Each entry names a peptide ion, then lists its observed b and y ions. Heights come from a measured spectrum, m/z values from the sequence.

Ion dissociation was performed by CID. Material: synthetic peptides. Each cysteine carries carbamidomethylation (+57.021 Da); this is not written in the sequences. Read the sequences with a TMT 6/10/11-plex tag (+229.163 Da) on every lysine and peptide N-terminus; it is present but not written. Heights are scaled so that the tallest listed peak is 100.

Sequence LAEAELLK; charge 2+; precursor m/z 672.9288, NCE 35
343.254	55	b1
376.276	2	y1
401.765	1	y5^2+
414.291	36	b2
489.360	40	y2
501.805	7	y7^2+
543.334	82	b3
602.444	69	y3
614.371	29	b4
731.486	27	y4
743.414	66	b5
802.524	83	y5
856.498	34	b6
931.566	45	y6
1002.603	100	y7

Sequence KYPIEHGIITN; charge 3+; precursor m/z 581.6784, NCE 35
234.108	20	y2
347.193	4	y3
375.749	4	b2^2+
460.277	2	y4
480.818	2	b4^2+
517.298	4	y5
545.339	13	b5^2+
613.869	27	b6^2+
642.379	38	b7^2+
698.921	100	b8^2+
755.463	89	b9^2+
805.987	7	b10^2+

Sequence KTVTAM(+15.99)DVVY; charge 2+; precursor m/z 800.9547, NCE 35
480.318	2	b5^2+
553.836	3	b6^2+
587.428	2	b1
611.349	56	b7^2+
660.883	72	b8^2+
688.476	1	b2
710.418	100	b9^2+
787.544	2	b3
888.592	2	b4
959.629	2	b5
1320.760	1	b8